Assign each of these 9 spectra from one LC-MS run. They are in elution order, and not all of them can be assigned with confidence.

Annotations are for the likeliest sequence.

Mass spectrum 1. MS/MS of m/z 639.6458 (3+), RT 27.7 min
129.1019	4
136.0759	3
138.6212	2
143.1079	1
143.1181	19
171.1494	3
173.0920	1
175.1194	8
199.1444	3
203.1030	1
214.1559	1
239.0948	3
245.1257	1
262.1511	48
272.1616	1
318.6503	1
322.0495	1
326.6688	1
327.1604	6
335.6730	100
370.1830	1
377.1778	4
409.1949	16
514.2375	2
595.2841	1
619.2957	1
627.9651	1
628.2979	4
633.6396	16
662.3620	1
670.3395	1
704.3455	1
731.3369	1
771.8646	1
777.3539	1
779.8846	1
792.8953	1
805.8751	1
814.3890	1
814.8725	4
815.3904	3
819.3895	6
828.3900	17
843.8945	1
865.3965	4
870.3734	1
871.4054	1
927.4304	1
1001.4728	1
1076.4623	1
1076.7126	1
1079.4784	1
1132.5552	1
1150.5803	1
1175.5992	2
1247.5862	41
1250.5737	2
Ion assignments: no assignments
Best candidate: no confident match

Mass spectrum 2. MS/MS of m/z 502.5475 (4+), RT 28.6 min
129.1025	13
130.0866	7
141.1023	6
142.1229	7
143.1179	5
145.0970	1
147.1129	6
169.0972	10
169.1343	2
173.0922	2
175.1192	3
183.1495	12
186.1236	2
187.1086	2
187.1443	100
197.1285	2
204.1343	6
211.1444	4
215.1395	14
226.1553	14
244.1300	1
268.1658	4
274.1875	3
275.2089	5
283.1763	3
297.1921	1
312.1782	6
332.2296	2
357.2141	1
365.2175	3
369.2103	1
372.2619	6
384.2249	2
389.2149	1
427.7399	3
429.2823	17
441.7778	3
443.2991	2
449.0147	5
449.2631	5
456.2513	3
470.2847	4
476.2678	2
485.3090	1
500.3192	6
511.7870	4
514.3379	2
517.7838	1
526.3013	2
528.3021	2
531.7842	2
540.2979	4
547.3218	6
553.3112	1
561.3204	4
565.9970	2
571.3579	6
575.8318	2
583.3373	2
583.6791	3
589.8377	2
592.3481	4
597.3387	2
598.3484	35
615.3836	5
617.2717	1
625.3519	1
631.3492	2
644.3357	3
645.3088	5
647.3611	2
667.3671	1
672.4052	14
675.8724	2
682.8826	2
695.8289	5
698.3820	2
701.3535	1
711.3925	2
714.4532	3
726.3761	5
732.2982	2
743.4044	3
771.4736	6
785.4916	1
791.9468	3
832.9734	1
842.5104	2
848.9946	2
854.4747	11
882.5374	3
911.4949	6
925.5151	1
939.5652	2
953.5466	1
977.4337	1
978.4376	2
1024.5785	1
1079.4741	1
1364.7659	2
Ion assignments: y1 +K at 147.1129 | y2 +K(+57.02) at 332.2296 | y3 +P at 429.2823 | y4 +A at 500.3192 | y5 +A at 571.3579 | y6 +T at 672.4052 | y7 +V at 771.4736 | y8 +A at 842.5104 | y9 +P at 939.5652 | y9^2 at 470.2847 | y14^2 at 791.9468 | y14^3 at 528.3021 | y15^3 +I at 565.9970 | y16^3 +P at 598.3484 | y16^4 at 449.0147 | b2 +TI at 215.1395 | b10^2 at 583.3373 | y1-18 at 129.1025 | y1-17 at 130.0866 | b2-18 at 197.1285 | a2 at 187.1443 | internal PA-28 at 141.1023 | internal TA-28 at 145.0970 | internal PA at 169.0972 | internal TA at 173.0922 | internal IP-28 at 183.1495 | internal IP at 211.1444 | internal KP at 226.1553 | internal TAA at 244.1300 | internal PAV at 268.1658 | internal PK(+57.02) at 283.1763 | internal KPA at 297.1921 | internal PITRE at 597.3387 | internal PITREE at 726.3761 | y16^4 iso1 at 449.2631
Best candidate: TIPITREEKPAVTAAPK(+57.02)K
Conf.: 0.65

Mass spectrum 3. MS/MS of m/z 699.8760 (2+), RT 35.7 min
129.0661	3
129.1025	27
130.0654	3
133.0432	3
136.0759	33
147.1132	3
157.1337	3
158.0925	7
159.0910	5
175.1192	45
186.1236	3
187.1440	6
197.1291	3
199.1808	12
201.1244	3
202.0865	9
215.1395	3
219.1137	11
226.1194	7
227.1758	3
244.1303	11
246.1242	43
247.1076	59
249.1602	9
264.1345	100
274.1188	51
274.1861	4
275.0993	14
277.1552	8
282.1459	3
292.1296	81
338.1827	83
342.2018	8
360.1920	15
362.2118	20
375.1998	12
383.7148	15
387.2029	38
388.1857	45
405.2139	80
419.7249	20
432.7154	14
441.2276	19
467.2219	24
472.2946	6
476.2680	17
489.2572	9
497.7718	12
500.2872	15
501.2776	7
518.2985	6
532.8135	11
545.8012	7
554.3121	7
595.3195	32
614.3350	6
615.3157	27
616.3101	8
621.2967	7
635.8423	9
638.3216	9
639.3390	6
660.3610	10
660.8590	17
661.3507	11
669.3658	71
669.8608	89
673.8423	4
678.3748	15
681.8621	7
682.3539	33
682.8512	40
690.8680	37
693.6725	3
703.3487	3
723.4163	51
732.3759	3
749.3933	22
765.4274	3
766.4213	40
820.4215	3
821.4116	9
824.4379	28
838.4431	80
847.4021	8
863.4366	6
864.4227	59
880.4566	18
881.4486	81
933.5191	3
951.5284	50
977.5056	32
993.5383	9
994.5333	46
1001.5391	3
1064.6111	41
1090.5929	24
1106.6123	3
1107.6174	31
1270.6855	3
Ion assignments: y1 +R at 175.1192 | y2 +Y at 338.1827 | y3 +E at 467.2219 | y4 +K(+43.01) at 638.3216 | y5 +K at 766.4213 | y5^2 at 383.7148 | y6 +D at 881.4486 | y6^2 at 441.2276 | y7 +L at 994.5333 | y7^2 at 497.7718 | y8 +L at 1107.6174 | y8^2 at 554.3121 | y9 +Y at 1270.6855 | y9^2 at 635.8423 | b2 +QY at 292.1296 | b3 +L at 405.2139 | b4 +L at 518.2985 | y1-17 at 158.0925 | y4-17 at 621.2967 | y5-17 at 749.3933 | y5-17^2 at 375.1998 | y6-18 at 863.4366 | y6-17 at 864.4227 | y6-17^2 at 432.7154 | y7-17 at 977.5056 | y7-17^2 at 489.2572 | y8-17 at 1090.5929 | y8-17^2 at 545.8012 | b2-18 at 274.1188 | b3-18 at 387.2029 | b3-17 at 388.1857 | b4-18 at 500.2872 | b5-18 at 615.3157 | a2 at 264.1345 | parent-18^2 at 690.8680 | internal LL-28 at 199.1808 | internal LL at 227.1758 | internal DK at 244.1303 | internal YL-28 at 249.1602 | internal YL at 277.1552 | internal LLD at 342.2018 | imm Y at 136.0759
Best candidate: QYLLDKK(+43.01)EYR
Conf.: 0.45
Other possibilities: QYLLDK(+43.01)KEYR, 0.40
The site of the modification is ambiguous.
Protein's organism: Homo sapiens

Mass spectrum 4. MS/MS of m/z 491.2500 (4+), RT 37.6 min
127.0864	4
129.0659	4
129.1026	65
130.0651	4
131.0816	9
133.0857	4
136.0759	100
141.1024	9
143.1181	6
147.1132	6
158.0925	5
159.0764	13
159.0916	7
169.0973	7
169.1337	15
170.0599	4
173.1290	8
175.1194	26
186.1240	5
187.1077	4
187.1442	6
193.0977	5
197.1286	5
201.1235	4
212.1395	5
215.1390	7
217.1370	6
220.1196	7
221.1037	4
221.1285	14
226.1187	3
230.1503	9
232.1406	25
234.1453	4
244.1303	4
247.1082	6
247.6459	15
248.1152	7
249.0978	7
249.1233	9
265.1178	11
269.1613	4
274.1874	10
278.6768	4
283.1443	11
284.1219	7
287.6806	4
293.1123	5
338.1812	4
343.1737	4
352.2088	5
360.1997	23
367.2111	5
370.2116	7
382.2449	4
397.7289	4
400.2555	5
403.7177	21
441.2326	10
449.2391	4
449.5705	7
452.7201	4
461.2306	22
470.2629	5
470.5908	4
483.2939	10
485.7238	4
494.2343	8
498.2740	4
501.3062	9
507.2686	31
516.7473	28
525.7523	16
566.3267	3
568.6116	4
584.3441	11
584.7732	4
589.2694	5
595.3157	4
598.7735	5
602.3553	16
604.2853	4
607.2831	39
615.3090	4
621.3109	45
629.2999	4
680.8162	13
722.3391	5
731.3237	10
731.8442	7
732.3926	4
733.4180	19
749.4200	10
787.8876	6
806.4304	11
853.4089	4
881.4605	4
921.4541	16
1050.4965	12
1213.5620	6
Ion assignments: y1 +R at 175.1194 | y2 +G at 232.1406 | y3 +Q at 360.1997 | y4 +F at 507.2686 | y5 +N at 621.3109 | y6 +K(+57.02) at 806.4304 | y6^2 at 403.7177 | y7 +D at 921.4541 | y7^2 at 461.2306 | y8 +E at 1050.4965 | y8^2 at 525.7523 | y9 +Y at 1213.5620 | y9^2 at 607.2831 | y10^2 +F at 680.8162 | y12^2 +IT at 787.8876 | b2 +TG at 159.0764 | b5 +TKI at 501.3062 | b6 +T at 602.3553 | b7 +F at 749.4200 | y1-17 at 158.0925 | y3-17 at 343.1737 | y5-17 at 604.2853 | y7-17^2 at 452.7201 | y8-18^2 at 516.7473 | y9-17^2 at 598.7735 | y11-18^2 at 722.3391 | b4-18 at 370.2116 | b5-18 at 483.2939 | b6-18 at 584.3441 | b7-17 at 732.3926 | a2 at 131.0816 | internal IT-28 at 187.1442 | internal IT-18 at 197.1286 | internal TK-18 at 212.1395 | internal IT at 215.1390 | internal TF-28 at 221.1285 | internal TK at 230.1503 | internal TF at 249.1233 | internal YE-28 at 265.1178 | internal YE at 293.1123 | internal GTKI at 400.2555 | imm Y at 136.0759
Best candidate: TGTKITFYEDK(+57.02)NFQGR
Conf.: 0.75

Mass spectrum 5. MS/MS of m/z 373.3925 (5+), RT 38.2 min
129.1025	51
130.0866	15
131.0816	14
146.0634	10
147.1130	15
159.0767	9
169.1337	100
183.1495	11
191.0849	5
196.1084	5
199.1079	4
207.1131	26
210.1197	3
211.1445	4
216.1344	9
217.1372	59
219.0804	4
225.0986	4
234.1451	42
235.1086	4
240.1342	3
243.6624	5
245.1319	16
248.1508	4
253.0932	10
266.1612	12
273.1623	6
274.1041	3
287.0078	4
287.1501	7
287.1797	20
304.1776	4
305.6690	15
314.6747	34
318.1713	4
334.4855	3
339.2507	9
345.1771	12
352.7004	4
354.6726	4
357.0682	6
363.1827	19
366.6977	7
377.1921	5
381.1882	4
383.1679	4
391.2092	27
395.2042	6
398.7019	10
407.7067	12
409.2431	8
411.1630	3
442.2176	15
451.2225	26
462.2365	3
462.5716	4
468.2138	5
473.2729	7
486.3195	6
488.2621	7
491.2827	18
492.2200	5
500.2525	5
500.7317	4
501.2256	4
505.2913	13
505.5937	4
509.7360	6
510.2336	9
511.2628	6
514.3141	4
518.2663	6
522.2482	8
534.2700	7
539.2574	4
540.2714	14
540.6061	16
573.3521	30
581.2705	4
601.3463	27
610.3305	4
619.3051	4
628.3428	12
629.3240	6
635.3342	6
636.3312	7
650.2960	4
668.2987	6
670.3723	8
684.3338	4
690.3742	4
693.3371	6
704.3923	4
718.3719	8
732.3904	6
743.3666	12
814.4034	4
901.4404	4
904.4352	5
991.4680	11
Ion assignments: y1 +K at 147.1130 | y3^2 +EH at 207.1131 | y8^2 at 509.7360 | y11^3 +RPI at 462.2365 | y12^3 +F at 511.2628 | y13^3 +S at 540.2714 | b2 +LM at 245.1319 | b5 +SFR at 635.3342 | b5^2 at 318.1713 | b6 +P at 732.3904 | b6^2 at 366.6977 | y1-18 at 129.1025 | y1-17 at 130.0866 | y2-18 at 266.1612 | y3-18 at 395.2042 | y8-18^2 at 500.7317 | y8-17^2 at 501.2256 | a2 at 217.1372 | a6 at 704.3923 | y11^3 iso1 at 462.5716 | y13^3 iso1 at 540.6061
Best candidate: LMSFRPIKM(+31.99)DAQEHK
Conf.: 0.90
Formula: C80H131N23O24S2 | Protein's organism: Homo sapiens

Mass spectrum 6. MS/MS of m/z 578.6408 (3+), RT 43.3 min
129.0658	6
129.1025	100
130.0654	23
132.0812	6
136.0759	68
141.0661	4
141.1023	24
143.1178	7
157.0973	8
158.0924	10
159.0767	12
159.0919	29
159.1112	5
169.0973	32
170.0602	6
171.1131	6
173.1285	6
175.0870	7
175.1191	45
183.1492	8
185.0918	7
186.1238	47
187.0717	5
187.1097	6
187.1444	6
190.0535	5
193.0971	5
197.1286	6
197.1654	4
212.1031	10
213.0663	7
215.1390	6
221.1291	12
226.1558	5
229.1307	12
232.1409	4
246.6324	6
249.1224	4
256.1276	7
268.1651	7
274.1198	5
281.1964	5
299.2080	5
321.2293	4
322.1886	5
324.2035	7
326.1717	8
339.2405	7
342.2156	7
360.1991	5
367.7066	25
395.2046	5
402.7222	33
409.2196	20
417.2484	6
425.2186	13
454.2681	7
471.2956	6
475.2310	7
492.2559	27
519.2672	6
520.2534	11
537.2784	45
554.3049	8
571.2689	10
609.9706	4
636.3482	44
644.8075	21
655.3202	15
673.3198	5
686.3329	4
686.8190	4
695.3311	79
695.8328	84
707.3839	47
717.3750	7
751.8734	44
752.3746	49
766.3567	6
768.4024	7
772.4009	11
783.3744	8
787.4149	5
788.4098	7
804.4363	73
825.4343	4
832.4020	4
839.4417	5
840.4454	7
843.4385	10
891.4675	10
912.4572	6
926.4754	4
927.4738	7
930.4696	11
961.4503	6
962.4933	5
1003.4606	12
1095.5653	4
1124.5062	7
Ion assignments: y1 +R at 175.1191 | y2 +F at 322.1886 | y3 +S at 409.2196 | y4 +Q at 537.2784 | y5 +V at 636.3482 | y6 +A at 707.3839 | y7 +P at 804.4363 | y7^2 at 402.7222 | y8 +S at 891.4675 | b2 +KP at 226.1558 | b3 +I at 339.2405 | b4 +D at 454.2681 | b7 +W(+3.99)GA at 772.4009 | b8 +A at 843.4385 | b9 +S at 930.4696 | y1-17 at 158.0924 | y4-18 at 519.2672 | y4-17 at 520.2534 | y7-17 at 787.4149 | b3-18 at 321.2293 | b8-18 at 825.4343 | b9-18 at 912.4572 | internal ASP at 256.1276 | internal PAV at 268.1651 | internal PID at 326.1717 | imm W at 159.0919
Best candidate: KPIDW(+3.99)GAASPAVQSFR
Conf.: 0.85
Formula: C78H120N22O23 | Protein's organism: Homo sapiens

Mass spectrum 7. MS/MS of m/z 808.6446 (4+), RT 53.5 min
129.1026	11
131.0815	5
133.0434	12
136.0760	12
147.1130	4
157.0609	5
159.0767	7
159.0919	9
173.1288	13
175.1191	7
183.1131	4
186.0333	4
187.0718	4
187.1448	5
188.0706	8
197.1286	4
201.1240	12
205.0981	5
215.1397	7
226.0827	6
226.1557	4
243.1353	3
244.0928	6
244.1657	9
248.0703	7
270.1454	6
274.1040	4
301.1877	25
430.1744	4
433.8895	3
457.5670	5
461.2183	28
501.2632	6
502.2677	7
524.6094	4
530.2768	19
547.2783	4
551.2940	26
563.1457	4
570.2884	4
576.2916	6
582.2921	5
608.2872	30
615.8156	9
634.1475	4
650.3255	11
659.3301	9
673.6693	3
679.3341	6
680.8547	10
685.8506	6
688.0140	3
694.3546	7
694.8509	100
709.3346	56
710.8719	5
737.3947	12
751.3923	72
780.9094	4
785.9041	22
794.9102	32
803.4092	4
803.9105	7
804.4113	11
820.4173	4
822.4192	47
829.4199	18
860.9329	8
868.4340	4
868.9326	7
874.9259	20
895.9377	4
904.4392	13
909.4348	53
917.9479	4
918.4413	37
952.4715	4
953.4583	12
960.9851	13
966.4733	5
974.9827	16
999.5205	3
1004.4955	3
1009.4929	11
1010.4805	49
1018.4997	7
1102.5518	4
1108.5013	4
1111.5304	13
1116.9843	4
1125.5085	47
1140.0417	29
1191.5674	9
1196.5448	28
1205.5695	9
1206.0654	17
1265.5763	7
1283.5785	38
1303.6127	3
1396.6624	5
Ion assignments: y1 +K at 147.1130 | y2 +P at 244.1657 | y3 +G at 301.1877 | y4 +C(+57.02) at 461.2183 | y5 +F at 608.2872 | y6 +T at 709.3346 | y7 +L at 822.4192 | y8 +M at 953.4583 | y9 +G at 1010.4805 | y10 +D at 1125.5085 | y11 +A at 1196.5448 | y12 +S at 1283.5785 | y13 +L at 1396.6624 | b9^2 at 551.2940 | b10^2 +Q(+0.98) at 615.8156 | b11^2 +S at 659.3301 | b12^2 +A at 694.8509 | b13^2 +L at 751.3923 | b13^3 at 501.2632 | b14^2 +S at 794.9102 | b14^3 at 530.2768 | b15^2 +C(+57.02) at 874.9259 | b16^2 +S at 918.4413 | b17^2 +L at 974.9827 | b17^3 at 650.3255 | b18^2 +S at 1018.4997 | b18^3 at 679.3341 | b20^2 +AD at 1111.5304 | b21^2 +G at 1140.0417 | b22^2 +M at 1205.5695 | y1-18 at 129.1026 | y2-18 at 226.1557 | y7-18 at 804.4113 | y12-18 at 1265.5763 | b12-18^2 at 685.8506 | b14-18^2 at 785.9041 | b16-18^2 at 909.4348 | b17-17^2 at 966.4733 | b18-18^2 at 1009.4929 | b24-18^2 at 1303.6127 | internal SA-28 at 131.0815 | internal SA at 159.0767 | internal LS-28 at 173.1288 | internal LS-18 at 183.1131 | internal AD at 187.0718 | internal LT-28 at 187.1448 | internal LT-18 at 197.1286 | internal LS at 201.1240 | internal LT at 215.1397 | internal ADG at 244.0928 | internal SC(+57.02) at 248.0703 | internal SAD at 274.1040 | imm C(cam) at 133.0434 | imm Y at 136.0760 | b22^2 iso1 at 1206.0654
Best candidate: RYRLPSNVDQ(+0.98)SALSC(+57.02)SLSADGMLTFC(+57.02)GPK
Conf.: 0.90
Other possibilities: RYRLPSN(+0.98)VDQSALSC(+57.02)SLSADGMLTFC(+57.02)GPK, 0.10
The site of the modification is ambiguous.
Formula: C136H219N39O46S3 | Protein's organism: Homo sapiens

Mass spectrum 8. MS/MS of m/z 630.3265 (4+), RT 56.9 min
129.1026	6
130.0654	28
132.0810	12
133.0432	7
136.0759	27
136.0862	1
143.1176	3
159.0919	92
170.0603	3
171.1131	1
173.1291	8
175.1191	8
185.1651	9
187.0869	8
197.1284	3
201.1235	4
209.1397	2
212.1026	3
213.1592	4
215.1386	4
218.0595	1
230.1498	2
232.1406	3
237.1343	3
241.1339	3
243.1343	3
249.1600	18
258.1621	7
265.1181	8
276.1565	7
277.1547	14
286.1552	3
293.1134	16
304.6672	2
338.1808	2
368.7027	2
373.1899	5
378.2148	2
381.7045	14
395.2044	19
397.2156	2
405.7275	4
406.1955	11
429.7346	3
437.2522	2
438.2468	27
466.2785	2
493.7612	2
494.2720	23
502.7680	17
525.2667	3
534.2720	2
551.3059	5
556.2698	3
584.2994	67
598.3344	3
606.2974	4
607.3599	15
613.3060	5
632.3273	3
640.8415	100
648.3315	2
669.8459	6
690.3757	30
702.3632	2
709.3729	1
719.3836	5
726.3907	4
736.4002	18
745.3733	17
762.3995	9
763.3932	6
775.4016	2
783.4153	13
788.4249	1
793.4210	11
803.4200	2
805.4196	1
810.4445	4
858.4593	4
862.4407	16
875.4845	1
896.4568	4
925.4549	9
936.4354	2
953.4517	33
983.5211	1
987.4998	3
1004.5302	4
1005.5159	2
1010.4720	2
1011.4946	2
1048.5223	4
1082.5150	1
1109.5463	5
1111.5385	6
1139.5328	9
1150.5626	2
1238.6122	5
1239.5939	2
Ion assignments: y1 +R at 175.1191 | y2 +G at 232.1406 | y4 +YR at 551.3059 | y4^2 at 276.1565 | y6 +PN at 762.3995 | y6^2 at 381.7045 | y7 +L at 875.4845 | y7^2 at 438.2468 | y8 +E at 1004.5302 | y8^2 at 502.7680 | y9^2 +Y at 584.2994 | y10^2 +L at 640.8415 | y11^2 +V at 690.3757 | y12^2 +W at 783.4153 | b3 +(+57.02)-SLH at 395.2044 | b4 +V at 494.2720 | b5 +L at 607.3599 | b6 +E at 736.4002 | b6^2 at 368.7027 | b7 +G at 793.4210 | b7^2 at 397.2156 | b8 +C(+57.02) at 953.4517 | b9 +W at 1139.5328 | y6-17 at 745.3733 | y6-17^2 at 373.1899 | y7-17 at 858.4593 | y7-17^2 at 429.7346 | y8-17 at 987.4998 | y8-18^2 at 493.7612 | y9-17 at 1150.5626 | y10-17^2 at 632.3273 | a2 at 230.1498 | a4 at 466.2785 | a8 at 925.4549 | a9 at 1111.5385 | internal VL-28 at 185.1651 | internal HV-28 at 209.1397 | internal PN at 212.1026 | internal VL at 213.1592 | internal LE-28 at 215.1386 | internal GC(+57.02) at 218.0595 | internal HV at 237.1343 | internal LE at 243.1343 | internal LY-28 at 249.1600 | internal WV-28 at 258.1621 | internal YE-28 at 265.1181 | internal LY at 277.1547 | internal WV at 286.1552 | internal YE at 293.1134 | internal LYE at 406.1955 | imm C(cam) at 133.0432 | imm Y at 136.0759 | imm W at 159.0919
Best candidate: (+57.02)-SLHVLEGC(+57.02)WVLYELPNYRGR
Conf.: 0.45
Other possibilities: SLH(+57.02)VLEGC(+57.02)WVLYELPNYRGR, 0.30
The site of the modification is ambiguous.

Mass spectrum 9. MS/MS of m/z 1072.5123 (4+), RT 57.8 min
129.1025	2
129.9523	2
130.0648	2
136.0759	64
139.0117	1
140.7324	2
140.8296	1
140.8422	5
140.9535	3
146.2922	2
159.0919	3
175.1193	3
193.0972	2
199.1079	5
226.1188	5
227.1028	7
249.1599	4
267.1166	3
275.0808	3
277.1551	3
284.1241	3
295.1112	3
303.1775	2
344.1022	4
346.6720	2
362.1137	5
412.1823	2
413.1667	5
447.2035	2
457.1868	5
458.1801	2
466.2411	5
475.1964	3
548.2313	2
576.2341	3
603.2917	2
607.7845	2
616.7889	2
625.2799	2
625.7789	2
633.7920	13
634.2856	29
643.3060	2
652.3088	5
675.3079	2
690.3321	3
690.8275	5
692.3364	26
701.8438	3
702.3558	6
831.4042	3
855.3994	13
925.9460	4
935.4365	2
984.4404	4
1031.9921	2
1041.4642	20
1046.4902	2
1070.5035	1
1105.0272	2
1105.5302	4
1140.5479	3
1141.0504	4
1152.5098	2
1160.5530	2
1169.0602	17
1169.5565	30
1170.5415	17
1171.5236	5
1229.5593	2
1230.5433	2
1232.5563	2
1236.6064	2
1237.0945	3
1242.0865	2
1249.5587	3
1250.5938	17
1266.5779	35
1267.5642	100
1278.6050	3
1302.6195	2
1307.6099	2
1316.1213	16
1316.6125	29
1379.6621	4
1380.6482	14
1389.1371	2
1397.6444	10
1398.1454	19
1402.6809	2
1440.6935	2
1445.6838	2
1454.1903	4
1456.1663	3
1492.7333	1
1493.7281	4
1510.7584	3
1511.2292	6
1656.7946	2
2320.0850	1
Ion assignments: y1 +R at 175.1193 | y2 +Q at 303.1775 | y3 +Y at 466.2411 | y5 +PE at 692.3364 | y5^2 at 346.6720 | y6 +Y at 855.3994 | y7 +E at 984.4404 | y8 +G at 1041.4642 | y10 +PQ(+0.98) at 1267.5642 | y10^2 at 634.2856 | y11 +L at 1380.6482 | y11^2 at 690.8275 | y12 +I at 1493.7281 | y13 +Y at 1656.7946 | y19^2 at 1170.5415 | b2 +C(+57.02)N at 275.0808 | b3 +S at 362.1137 | b4 +I at 475.1964 | b5 +K at 603.2917 | b6 +V at 702.3558 | b7 +E at 831.4042 | b10 +GGT at 1046.4902 | b11^2 +W at 616.7889 | b12^2 +A at 652.3088 | b13 +V at 1402.6809 | b13^2 at 701.8438 | b16^2 +YER at 925.9460 | b19^2 +PNF at 1105.0272 | b20^2 +A at 1140.5479 | b21^2 +G at 1169.0602 | b22^2 +Y at 1250.5938 | b23^2 +M at 1316.1213 | b24^2 +Y at 1397.6444 | b25^2 +I at 1454.1903 | y5-17 at 675.3079 | y10-18 at 1249.5587 | y10-18^2 at 625.2799 | b3-18 at 344.1022 | b4-18 at 457.1868 | b11-18^2 at 607.7845 | b12-18^2 at 643.3060 | b21-17 at 2320.0850 | b21-17^2 at 1160.5530 | b22-17^2 at 1242.0865 | b23-17^2 at 1307.6099 | b24-17^2 at 1389.1371 | b25-17^2 at 1445.6838 | a4 at 447.2035 | internal PQ(+0.98)-28 at 199.1079 | internal PQ(+0.98) at 227.1028 | internal YI-28 at 249.1599 | internal YM-28 at 267.1166 | internal YI at 277.1551 | internal PQ(+0.98)G at 284.1241 | internal YM at 295.1112 | internal PQ(+0.98)GE at 413.1667 | internal PQ(+0.98)GEY at 576.2341 | imm Y at 136.0759 | imm W at 159.0919 | y10-18^2 iso1 at 625.7789 | b19^2 iso1 at 1105.5302 | b20^2 iso1 at 1141.0504 | b21^2 iso1 at 1169.5565 | b23^2 iso1 at 1316.6125 | b24^2 iso1 at 1398.1454
Best candidate: C(+57.02)NSIKVEGGTWAVYERPNFAGYMYILPQ(+0.98)GEYPEYQR
Conf.: 0.80
Other possibilities: C(+57.02)NSIKVEGGTWAVYERPNFAGYMYILPQGEYPEYQR with an M+1 precursor, 0.15
The 1 Da shift has two readings: isotope or deamidation.
Protein's organism: Homo sapiens

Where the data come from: The analysed material came from Homo sapiens. The sample: material: lens fiber cells; extract: urea-insoluble fraction; lens region: outer nucleus. Proteins were proteolysed with trypsin. The measurements used Q Exactive as the mass spectrometer and HCD for fragmentation.